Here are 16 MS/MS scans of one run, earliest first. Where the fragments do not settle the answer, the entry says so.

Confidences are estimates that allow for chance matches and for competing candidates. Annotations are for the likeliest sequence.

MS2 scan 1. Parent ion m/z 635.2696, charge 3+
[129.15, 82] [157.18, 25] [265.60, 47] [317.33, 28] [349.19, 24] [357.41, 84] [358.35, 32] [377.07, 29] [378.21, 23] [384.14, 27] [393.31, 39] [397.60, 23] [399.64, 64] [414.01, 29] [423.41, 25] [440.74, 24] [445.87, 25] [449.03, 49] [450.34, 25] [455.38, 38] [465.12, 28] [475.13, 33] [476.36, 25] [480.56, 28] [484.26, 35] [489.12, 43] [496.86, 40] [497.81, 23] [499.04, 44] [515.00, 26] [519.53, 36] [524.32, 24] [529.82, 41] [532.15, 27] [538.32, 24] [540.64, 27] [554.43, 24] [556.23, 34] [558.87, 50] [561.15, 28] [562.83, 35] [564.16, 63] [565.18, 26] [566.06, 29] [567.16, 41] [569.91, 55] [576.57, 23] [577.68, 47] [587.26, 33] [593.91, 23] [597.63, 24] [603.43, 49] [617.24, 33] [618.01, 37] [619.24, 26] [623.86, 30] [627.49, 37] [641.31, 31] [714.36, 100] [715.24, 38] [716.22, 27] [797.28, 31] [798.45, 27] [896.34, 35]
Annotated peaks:
- 157.18: y_1-H2O
- 317.33: b_3
- 393.31: y_3
- 532.15: b_5
- 603.43: y_10²⁺
- 617.24: y_5
- 714.36: y_6
- 715.24: y_6 isotope
Assignment: KTSQSS(+79.97)PNVT(+79.97)PSHMSR [50%] / KT(+79.97)SQSSPNVT(+79.97)PSHMSR [25%] / KTS(+79.97)QSSPNVT(+79.97)PSHMSR [15%] / KTSQS(+79.97)SPNVT(+79.97)PSHMSR [5%]
The doubt is over which residue is modified.
Species: Saccharomyces cerevisiae

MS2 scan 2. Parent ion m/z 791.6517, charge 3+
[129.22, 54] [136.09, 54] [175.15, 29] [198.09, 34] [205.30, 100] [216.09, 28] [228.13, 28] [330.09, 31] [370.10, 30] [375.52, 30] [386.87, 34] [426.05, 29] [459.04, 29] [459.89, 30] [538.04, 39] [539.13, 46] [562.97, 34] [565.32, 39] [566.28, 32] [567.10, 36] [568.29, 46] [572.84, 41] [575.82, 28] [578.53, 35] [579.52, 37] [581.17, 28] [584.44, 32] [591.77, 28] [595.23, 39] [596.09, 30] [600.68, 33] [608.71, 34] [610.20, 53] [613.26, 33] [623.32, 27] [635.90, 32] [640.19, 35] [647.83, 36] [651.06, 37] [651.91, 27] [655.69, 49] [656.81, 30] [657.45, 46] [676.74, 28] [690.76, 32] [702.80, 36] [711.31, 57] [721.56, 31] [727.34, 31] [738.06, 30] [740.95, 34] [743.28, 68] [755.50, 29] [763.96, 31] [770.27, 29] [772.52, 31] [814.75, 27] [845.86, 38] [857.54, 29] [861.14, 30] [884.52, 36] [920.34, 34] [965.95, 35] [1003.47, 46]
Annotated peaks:
- 613.26: y_5
- 623.32: y_10-H2O²⁺
- 814.75: b_15-H2O²⁺ or b_15-NH3²⁺
- 861.14: y_14²⁺
Assignment: M(+15.99)GSTSATSKENT(+79.97)PEQDDVAT(+79.97)K [15%] / M(+15.99)GS(+79.97)TSATSKENTPEQDDVAT(+79.97)K [5%] / M(+15.99)GS(+79.97)TSATSKENT(+79.97)PEQDDVATK [5%]
The doubt is over which residue is modified.

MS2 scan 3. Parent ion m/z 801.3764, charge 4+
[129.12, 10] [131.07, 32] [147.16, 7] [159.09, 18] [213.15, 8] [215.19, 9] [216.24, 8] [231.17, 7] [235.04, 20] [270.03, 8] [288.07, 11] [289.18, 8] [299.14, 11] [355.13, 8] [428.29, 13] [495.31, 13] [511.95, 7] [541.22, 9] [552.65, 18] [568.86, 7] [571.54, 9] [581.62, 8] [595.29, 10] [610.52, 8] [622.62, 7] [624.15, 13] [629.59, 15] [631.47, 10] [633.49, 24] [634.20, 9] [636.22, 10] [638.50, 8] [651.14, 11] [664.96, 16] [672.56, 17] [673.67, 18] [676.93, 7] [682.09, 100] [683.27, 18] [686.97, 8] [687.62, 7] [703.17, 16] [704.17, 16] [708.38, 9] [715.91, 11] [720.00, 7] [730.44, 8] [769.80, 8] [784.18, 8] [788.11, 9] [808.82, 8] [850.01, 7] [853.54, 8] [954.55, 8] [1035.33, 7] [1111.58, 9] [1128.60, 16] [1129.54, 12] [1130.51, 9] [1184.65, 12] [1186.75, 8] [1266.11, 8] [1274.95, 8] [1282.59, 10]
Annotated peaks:
- 129.12: y_1-H2O
- 131.07: a_2
- 147.16: y_1
- 159.09: b_2
- 299.14: b_4-H2O
- 428.29: b_5-H2O
- 541.22: b_6-H2O
- 633.49: y_12²⁺
- 682.09: y_13²⁺
- 788.11: y_15²⁺
- 1111.58: y_11-NH3
- 1128.60: y_11
- 1129.54: y_11 isotope
- 1186.75: y_23-H3PO4²⁺
Assignment: SAGTEISSSES(+79.97)PDKATPDPHSNSTIAGHTLK [30%] / SAGTEISSSESPDKAT(+79.97)PDPHSNSTIAGHTLK [25%] / SAGT(+79.97)EISSSESPDKATPDPHSNSTIAGHTLK [15%] / SAGTEISSS(+79.97)ESPDKATPDPHSNSTIAGHTLK [5%]
The doubt is over which residue is modified.

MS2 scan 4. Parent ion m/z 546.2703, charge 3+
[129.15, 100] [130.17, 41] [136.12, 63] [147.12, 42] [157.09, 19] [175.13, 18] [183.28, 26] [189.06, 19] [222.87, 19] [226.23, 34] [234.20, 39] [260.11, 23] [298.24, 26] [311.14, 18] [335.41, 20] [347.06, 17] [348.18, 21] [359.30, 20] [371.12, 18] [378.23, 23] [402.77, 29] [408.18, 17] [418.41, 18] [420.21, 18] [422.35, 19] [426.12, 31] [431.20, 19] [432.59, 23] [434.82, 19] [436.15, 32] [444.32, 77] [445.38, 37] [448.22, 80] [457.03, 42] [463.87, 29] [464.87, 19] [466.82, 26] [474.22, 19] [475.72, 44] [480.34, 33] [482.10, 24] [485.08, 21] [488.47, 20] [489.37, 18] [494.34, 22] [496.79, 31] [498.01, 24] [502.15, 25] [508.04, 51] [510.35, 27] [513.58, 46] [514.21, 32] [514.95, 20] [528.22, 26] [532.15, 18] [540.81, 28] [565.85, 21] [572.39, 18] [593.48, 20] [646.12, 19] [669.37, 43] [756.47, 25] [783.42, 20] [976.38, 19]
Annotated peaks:
- 129.15: y_1-H2O
- 136.12: immonium Y
- 147.12: y_1
- 222.87: y_4²⁺
- 234.20: y_2
- 260.11: b_2
- 335.41: y_6²⁺
- 347.06: y_3
- 436.15: b_12-H3PO4³⁺ or b_8-H3PO4²⁺
- 444.32: y_4
- 485.08: b_8²⁺
- 513.58: precursor-H3PO4³⁺
- 572.39: y_5
- 646.12: b_11²⁺
- 669.37: y_6
- 756.47: y_7
- 783.42: b_7-H3PO4
- 976.38: y_9
Assignment: KMS(+79.97)FSGYSPKPISK [60%] / KMSFS(+79.97)GYSPKPISK [25%] / KMSFSGY(+79.97)SPKPISK [5%] / KMSFSGYS(+79.97)PKPISK [5%]
The doubt is over which residue is modified.
Species: Saccharomyces cerevisiae

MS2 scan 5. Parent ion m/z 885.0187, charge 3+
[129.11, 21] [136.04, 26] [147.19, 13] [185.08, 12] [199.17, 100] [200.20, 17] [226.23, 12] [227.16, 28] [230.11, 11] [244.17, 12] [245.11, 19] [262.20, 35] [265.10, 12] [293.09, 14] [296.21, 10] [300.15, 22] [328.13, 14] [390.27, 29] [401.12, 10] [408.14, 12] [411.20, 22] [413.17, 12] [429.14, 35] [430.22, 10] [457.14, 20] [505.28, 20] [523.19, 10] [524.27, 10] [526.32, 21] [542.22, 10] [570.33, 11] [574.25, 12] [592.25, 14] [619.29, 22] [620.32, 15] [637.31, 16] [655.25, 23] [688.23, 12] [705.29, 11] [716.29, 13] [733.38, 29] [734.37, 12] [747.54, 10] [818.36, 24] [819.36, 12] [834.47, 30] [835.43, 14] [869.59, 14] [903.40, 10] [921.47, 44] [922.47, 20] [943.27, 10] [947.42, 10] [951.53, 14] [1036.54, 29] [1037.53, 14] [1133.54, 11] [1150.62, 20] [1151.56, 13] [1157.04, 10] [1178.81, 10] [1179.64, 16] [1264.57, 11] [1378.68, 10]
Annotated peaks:
- 129.11: y_1-H2O
- 136.04: immonium Y
- 147.19: y_1
- 199.17: a_2
- 227.16: b_2
- 244.17: y_2-H2O
- 245.11: y_2-NH3
- 262.20: y_2
- 296.21: b_3-H3PO4
- 390.27: y_3
- 411.20: b_4-H3PO4
- 505.28: y_4
- 526.32: b_5-H3PO4
- 619.29: y_5
- 655.25: b_6-H3PO4
- 733.38: y_6
- 734.37: y_6 isotope
- 747.54: y_13²⁺
- 818.36: b_7-H3PO4
- 819.36: b_7-H3PO4 isotope
- 834.47: y_7
- 835.43: y_7 isotope
- 869.59: y_15²⁺
- 921.47: y_8
- 922.47: y_8 isotope
- 947.42: b_8-H3PO4
- 1036.54: y_9
- 1037.53: y_9 isotope
- 1133.54: y_10-NH3
- 1150.62: y_10
- 1151.56: y_10 isotope
- 1264.57: y_11
- 1378.68: y_12
Assignment: LLS(+79.97)DDEYEDDNNNDSTNNDKDK [98%]
Species: Saccharomyces cerevisiae

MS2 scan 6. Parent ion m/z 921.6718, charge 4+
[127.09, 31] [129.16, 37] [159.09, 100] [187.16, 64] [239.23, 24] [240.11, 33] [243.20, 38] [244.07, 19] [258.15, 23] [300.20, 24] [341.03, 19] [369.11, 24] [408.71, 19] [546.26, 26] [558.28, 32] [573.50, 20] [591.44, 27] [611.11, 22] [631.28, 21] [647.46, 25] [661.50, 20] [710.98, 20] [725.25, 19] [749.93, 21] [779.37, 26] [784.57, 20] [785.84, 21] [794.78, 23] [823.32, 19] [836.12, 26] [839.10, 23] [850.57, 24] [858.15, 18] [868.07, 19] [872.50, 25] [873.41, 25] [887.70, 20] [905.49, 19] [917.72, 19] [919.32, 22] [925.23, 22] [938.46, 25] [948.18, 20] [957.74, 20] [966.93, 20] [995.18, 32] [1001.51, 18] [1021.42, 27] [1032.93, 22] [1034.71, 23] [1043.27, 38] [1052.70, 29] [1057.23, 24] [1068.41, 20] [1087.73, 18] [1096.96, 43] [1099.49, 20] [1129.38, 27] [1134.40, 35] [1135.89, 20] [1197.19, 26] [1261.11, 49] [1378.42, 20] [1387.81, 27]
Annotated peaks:
- 129.16: y_1-H2O
- 159.09: a_2
- 187.16: b_2
- 258.15: y_2-H2O
- 300.20: b_3
- 546.26: y_4
- 558.28: b_5
- 647.46: y_5
- 794.78: y_13²⁺
- 905.49: y_7
- 957.74: y_24³⁺
- 1043.27: y_17²⁺
- 1096.96: b_19²⁺
- 1134.40: y_9
Assignment: SVLEEQKPSMELINDKSS(+79.97)PENNNDEETNREK [70%] / SVLEEQKPSMELINDKS(+79.97)SPENNNDEETNREK [25%]
The doubt is over which residue is modified.
Species: Saccharomyces cerevisiae

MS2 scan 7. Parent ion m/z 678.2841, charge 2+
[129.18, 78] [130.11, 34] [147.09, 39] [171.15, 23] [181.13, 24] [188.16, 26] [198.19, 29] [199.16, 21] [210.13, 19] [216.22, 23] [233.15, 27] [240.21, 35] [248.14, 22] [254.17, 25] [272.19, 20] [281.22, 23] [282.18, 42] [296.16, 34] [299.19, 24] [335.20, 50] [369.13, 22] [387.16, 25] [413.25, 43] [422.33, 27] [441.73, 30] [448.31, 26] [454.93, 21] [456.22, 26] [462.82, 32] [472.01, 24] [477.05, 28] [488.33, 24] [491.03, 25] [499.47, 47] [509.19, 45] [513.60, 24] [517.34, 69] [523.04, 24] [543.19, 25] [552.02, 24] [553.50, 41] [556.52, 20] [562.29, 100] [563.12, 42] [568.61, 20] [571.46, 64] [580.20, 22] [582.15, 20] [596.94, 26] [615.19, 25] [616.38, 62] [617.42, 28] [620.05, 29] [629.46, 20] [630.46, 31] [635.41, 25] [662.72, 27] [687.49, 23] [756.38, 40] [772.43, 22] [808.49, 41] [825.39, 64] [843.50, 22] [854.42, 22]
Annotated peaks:
- 129.18: y_1-H2O
- 147.09: y_1
- 188.16: a_2
- 198.19: b_2-H2O
- 216.22: b_2
- 248.14: y_2
- 299.19: b_3-H2O
- 335.20: y_3
- 387.16: b_4-NH3
- 448.31: y_4
- 517.34: y_5-H3PO4
- 543.19: a_5
- 615.19: y_5
- 616.38: y_6-H3PO4
- 617.42: y_6-H3PO4 isotope
- 629.46: precursor-H3PO4²⁺
- 687.49: y_7-H3PO4
- 854.42: y_8-H3PO4
Assignment: QSTSS(+79.97)AVS(+79.97)LSTK [65%] / QSTS(+79.97)SAVS(+79.97)LSTK [20%] / QST(+79.97)SSAVS(+79.97)LSTK [5%] / QS(+79.97)TSSAVS(+79.97)LSTK [5%]
The doubt is over which residue is modified.
Species: Saccharomyces cerevisiae

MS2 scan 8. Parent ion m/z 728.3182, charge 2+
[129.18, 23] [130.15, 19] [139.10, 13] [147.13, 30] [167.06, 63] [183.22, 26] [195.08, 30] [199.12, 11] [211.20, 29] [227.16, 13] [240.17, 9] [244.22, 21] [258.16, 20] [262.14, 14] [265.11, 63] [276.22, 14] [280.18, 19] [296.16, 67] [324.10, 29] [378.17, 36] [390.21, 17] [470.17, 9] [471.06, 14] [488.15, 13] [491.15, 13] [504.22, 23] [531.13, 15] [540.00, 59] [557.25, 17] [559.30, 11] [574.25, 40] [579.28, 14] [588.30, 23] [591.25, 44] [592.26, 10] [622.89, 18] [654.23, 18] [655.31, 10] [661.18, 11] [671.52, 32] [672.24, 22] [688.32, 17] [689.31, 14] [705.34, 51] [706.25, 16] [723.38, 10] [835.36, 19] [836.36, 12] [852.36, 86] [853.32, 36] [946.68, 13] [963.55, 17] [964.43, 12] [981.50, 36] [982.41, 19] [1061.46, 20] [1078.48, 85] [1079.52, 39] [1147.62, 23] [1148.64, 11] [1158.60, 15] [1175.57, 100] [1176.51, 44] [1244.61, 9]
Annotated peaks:
- 129.18: y_1-H2O
- 147.13: y_1
- 183.22: a_2
- 211.20: b_2
- 258.16: y_2-H2O
- 276.22: y_2
- 280.18: b_3-H3PO4
- 378.17: b_3
- 390.21: y_3
- 491.15: y_8²⁺
- 504.22: y_4
- 540.00: y_9²⁺
- 574.25: y_10-H3PO4²⁺ or y_5-NH3
- 591.25: y_5
- 592.26: y_5 isotope
- 688.32: y_6-NH3
- 705.34: y_6
- 706.25: y_6 isotope
- 835.36: y_7-NH3
- 836.36: y_7-NH3 isotope
- 852.36: y_7
- 853.32: y_7 isotope
- 981.50: y_8
- 982.41: y_8 isotope
- 1061.46: y_9-NH3
- 1078.48: y_9
- 1079.52: y_9 isotope
- 1147.62: y_10-H3PO4
- 1148.64: y_10-H3PO4 isotope
- 1244.61: y_11-H3PO4
Assignment: IPS(+79.97)PEFNSNNEK [99%]
Species: Saccharomyces cerevisiae

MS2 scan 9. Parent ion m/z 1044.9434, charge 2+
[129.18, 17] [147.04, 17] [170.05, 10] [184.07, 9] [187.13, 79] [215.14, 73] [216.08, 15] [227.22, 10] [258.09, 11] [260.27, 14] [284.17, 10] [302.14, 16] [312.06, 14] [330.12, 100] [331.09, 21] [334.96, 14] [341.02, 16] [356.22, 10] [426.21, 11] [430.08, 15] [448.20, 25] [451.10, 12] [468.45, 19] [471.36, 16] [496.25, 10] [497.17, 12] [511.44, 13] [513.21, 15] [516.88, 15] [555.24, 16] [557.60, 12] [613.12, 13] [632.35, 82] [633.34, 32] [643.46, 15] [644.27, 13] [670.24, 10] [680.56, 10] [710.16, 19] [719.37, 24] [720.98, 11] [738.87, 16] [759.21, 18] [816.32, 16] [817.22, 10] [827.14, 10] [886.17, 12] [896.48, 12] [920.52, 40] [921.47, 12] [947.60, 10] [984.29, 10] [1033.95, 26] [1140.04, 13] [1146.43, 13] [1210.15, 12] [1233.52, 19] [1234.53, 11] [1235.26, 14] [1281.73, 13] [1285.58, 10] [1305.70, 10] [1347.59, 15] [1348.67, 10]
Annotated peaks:
- 129.18: y_1-H2O
- 147.04: y_1
- 187.13: a_2
- 215.14: b_2
- 260.27: y_2
- 302.14: a_3
- 312.06: b_3-H2O
- 330.12: b_3
- 448.20: y_4
- 555.24: b_6-H2O
- 632.35: y_6
- 633.34: y_6 isotope
- 644.27: b_7
- 719.37: y_7
- 920.52: y_9
- 921.47: y_9 isotope
- 1233.52: y_12-H3PO4
- 1234.53: y_12-H3PO4 isotope
- 1347.59: y_13-H3PO4
- 1348.67: y_13-H3PO4 isotope
Assignment: DVDVSGANS(+79.97)DENSSPSSTIK [50%] / DVDVSGANSDENS(+79.97)SPSSTIK [25%] / DVDVSGANSDENSS(+79.97)PSSTIK [10%] / DVDVS(+79.97)GANSDENSSPSSTIK [10%]
The doubt is over which residue is modified.
Species: Saccharomyces cerevisiae

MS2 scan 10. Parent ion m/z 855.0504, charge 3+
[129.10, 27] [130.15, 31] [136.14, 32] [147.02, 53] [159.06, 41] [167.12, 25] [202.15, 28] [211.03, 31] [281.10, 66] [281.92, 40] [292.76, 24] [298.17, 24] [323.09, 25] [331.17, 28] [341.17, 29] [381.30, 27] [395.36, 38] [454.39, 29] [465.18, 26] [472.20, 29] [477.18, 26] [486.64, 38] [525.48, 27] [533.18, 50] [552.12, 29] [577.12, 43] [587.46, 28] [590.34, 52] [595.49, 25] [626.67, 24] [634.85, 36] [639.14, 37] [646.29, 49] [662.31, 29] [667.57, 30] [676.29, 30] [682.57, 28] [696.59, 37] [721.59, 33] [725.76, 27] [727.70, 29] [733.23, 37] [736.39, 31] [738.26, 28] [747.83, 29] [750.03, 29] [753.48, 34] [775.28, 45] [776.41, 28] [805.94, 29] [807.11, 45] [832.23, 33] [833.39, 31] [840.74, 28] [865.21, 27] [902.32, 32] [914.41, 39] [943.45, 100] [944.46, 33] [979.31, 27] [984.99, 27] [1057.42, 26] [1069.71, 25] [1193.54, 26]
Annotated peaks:
- 129.10: y_1-H2O
- 147.02: y_1
- 281.10: b_3-H3PO4
- 331.17: y_3
- 472.20: y_9²⁺
- 533.18: y_5
- 552.12: a_5
- 587.46: b_11²⁺
- 646.29: y_6
- 696.59: b_13²⁺
- 775.28: y_7
- 776.41: y_7 isotope
- 943.45: y_9
- 944.46: y_9 isotope
- 1057.42: y_10
Assignment: S(+79.97)PNSNLAGHQSM(+15.99)ADNPAELSDALK [90%] / SPNS(+79.97)NLAGHQSM(+15.99)ADNPAELSDALK [5%]
The doubt is over which residue is modified.
Species: Saccharomyces cerevisiae

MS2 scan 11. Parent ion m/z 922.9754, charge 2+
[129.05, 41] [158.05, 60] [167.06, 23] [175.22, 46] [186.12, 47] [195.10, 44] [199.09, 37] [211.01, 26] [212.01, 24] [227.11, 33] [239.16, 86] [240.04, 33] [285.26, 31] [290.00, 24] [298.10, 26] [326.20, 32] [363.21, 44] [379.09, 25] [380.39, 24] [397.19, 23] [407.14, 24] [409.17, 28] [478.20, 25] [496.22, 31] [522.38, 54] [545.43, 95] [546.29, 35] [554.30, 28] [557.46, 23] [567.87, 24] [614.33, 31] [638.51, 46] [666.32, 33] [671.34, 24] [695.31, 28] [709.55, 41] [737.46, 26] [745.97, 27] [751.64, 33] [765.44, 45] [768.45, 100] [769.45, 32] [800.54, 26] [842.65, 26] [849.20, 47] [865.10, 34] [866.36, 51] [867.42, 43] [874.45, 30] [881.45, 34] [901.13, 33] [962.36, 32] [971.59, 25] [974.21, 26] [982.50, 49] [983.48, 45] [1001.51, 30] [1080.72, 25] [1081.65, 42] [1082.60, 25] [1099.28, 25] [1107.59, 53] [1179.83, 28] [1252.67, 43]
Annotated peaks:
- 175.22: y_1
- 211.01: a_2
- 239.16: b_2
- 298.10: a_3
- 326.20: b_3
- 397.19: a_4
- 407.14: b_4-H2O
- 478.20: b_5-H2O
- 496.22: b_5
- 545.43: y_5
- 546.29: y_5 isotope
- 614.33: y_6-H3PO4
- 666.32: b_7
- 671.34: y_7-H3PO4
- 695.31: y_6-NH3
- 737.46: a_8
- 765.44: b_8
- 768.45: y_8-H3PO4
- 800.54: b_16²⁺
- 866.36: y_8
- 874.45: precursor-H3PO4²⁺
- 881.45: y_9-H3PO4
- 982.50: y_10-H3PO4
- 1080.72: y_10
- 1081.65: y_11-H3PO4
- 1082.60: y_11-H3PO4 isotope
- 1179.83: y_11
Assignment: HTSVAGLVTIPGS(+79.97)PTTAR [90%]
Species: Saccharomyces cerevisiae

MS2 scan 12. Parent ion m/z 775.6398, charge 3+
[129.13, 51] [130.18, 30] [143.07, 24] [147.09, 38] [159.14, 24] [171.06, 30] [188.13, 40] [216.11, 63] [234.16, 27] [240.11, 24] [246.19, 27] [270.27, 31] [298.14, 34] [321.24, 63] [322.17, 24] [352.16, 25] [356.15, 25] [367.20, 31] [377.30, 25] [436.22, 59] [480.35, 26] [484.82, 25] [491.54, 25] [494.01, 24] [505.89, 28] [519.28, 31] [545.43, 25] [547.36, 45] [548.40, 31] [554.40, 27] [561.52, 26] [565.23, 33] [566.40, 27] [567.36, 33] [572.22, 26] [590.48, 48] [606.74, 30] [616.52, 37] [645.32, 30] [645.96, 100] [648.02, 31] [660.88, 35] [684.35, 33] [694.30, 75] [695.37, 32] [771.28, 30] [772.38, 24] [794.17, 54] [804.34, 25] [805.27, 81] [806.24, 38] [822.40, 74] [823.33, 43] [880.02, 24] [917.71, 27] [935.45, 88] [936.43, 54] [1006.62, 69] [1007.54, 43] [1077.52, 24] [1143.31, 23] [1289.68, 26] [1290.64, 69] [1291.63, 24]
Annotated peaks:
- 129.13: y_1-H2O
- 147.09: y_1
- 159.14: b_2
- 188.13: y_3²⁺
- 246.19: y_2
- 298.14: a_3
- 547.36: y_5
- 567.36: b_10²⁺
- 645.32: y_11²⁺
- 684.35: y_6
- 771.28: y_7
- 1289.68: y_11
Assignment: GTS(+79.97)DSLDS(+79.97)IPEEYSHGDEVK [35%] / GTSDS(+79.97)LDS(+79.97)IPEEYSHGDEVK [35%] / GTS(+79.97)DS(+79.97)LDSIPEEYSHGDEVK [10%]
The doubt is over which residue is modified.

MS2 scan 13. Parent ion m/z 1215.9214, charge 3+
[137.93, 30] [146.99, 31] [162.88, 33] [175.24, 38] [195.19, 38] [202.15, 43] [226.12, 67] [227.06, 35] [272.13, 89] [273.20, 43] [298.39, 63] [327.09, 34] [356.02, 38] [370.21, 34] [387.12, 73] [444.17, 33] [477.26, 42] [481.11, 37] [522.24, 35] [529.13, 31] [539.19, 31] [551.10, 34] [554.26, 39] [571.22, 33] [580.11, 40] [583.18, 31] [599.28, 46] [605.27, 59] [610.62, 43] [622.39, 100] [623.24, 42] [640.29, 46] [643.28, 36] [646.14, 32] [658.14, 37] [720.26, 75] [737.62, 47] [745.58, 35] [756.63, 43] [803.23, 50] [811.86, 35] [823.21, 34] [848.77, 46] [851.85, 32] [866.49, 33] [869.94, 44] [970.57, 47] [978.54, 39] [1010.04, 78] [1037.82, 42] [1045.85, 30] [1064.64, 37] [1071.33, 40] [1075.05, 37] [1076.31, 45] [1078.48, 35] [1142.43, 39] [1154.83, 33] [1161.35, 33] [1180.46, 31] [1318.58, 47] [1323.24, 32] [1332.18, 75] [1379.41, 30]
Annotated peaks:
- 175.24: y_1
- 202.15: b_2
- 272.13: y_2
- 387.12: b_4
- 623.24: y_5
- 720.26: y_6
- 1078.48: b_21²⁺
- 1332.18: y_24²⁺
Assignment: NSNAASNNIPSAYAELHTEGNSIESLIKPPSS(+79.97)PR [80%] / NSNAASNNIPSAYAELHTEGNSIESLIKPPS(+79.97)SPR [5%]
The doubt is over which residue is modified.
Species: Saccharomyces cerevisiae

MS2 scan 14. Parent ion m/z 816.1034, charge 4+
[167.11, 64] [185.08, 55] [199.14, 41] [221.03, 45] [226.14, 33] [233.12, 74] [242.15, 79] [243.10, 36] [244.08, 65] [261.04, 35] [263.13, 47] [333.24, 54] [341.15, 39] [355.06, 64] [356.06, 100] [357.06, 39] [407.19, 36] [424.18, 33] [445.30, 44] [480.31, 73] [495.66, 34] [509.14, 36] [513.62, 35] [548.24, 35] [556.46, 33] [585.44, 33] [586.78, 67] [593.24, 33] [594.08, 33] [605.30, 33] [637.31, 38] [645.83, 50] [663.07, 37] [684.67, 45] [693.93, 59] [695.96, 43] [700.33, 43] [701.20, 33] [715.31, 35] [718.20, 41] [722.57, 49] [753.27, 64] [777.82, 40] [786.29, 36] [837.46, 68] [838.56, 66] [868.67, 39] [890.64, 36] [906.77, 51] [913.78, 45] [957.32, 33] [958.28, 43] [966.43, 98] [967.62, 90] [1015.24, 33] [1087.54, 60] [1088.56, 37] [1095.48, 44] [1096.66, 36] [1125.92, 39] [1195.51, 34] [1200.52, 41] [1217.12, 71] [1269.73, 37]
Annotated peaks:
- 233.12: a_2
- 333.24: y_3
- 480.31: y_4
- 593.24: y_5
- 722.57: y_6
- 837.46: y_7
- 966.43: y_8 or y_16²⁺
- 1095.48: y_9
- 1096.66: y_9 isotope
Assignment: EMLQANAMGLRDEEAPS(+79.97)ENEEDELFGEK [90%]
Species: Saccharomyces cerevisiae

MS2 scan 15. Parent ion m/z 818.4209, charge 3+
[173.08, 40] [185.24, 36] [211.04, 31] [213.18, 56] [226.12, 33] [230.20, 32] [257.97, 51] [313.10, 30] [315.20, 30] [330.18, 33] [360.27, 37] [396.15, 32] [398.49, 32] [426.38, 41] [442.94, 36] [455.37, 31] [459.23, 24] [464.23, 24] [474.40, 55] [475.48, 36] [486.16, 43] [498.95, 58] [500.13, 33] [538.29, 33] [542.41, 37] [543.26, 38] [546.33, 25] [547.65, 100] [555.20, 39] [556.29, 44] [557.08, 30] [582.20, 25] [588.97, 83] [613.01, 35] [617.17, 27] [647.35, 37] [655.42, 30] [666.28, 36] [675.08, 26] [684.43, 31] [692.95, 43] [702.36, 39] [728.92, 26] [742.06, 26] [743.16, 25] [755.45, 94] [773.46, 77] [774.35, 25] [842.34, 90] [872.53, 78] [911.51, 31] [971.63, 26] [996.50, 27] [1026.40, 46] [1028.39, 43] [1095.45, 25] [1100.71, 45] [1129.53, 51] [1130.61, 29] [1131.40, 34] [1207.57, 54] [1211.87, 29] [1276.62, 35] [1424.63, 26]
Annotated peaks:
- 230.20: a_2
- 257.97: b_2
- 464.23: b_8-H3PO4²⁺
- 474.40: y_4
- 556.29: b_5-H3PO4
- 692.95: b_12-H3PO4²⁺
- 702.36: y_6
- 742.06: b_12²⁺
- 773.46: y_7
- 774.35: y_7 isotope
- 872.53: y_8
- 911.51: b_7
- 971.63: y_9
- 1095.45: b_9-NH3
- 1100.71: y_10
Assignment: RTQS(+79.97)TQENSLQEVVAIDTLLK [55%] / RTQST(+79.97)QENSLQEVVAIDTLLK [30%] / RT(+79.97)QSTQENSLQEVVAIDTLLK [10%]
The doubt is over which residue is modified.
Species: Saccharomyces cerevisiae

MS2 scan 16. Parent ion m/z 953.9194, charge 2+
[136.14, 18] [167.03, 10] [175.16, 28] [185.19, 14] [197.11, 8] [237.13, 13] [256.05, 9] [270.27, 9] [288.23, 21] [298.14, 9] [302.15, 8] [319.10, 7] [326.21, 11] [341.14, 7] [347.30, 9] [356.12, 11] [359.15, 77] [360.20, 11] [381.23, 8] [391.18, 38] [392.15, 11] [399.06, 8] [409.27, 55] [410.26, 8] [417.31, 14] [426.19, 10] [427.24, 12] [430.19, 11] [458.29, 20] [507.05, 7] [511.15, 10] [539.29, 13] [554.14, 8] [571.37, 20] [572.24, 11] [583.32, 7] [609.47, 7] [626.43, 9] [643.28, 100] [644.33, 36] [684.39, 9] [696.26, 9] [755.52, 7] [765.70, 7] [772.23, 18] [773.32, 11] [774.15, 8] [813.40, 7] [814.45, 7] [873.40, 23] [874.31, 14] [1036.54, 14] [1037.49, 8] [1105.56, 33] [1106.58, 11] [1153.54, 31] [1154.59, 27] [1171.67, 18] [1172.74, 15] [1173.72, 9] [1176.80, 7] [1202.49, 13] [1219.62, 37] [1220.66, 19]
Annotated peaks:
- 136.14: immonium Y
- 175.16: y_1
- 197.11: a_2
- 270.27: y_2-H2O
- 288.23: y_2
- 298.14: a_3
- 326.21: b_3
- 409.27: b_4-H2O
- 417.31: y_3
- 427.24: b_4
- 626.43: y_5-NH3
- 643.28: y_5
- 644.33: y_5 isotope
- 755.52: y_6-NH3
- 873.40: y_7
- 874.31: y_7 isotope
- 1036.54: y_8
- 1105.56: y_9-H3PO4
- 1106.58: y_9-H3PO4 isotope
- 1219.62: y_10-H3PO4
- 1220.66: y_10-H3PO4 isotope
Assignment: (-17.03)-QLTTYNS(+79.97)YTEPEELR [95%]
Species: Saccharomyces cerevisiae

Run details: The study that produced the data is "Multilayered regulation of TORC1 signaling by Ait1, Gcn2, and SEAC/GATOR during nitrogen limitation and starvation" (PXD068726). This one is from Saccharomyces cerevisiae. Proteolysis: trypsin. MS instrument: Orbitrap Fusion Lumos. Fragment m/z values are accurate only to about 0.5.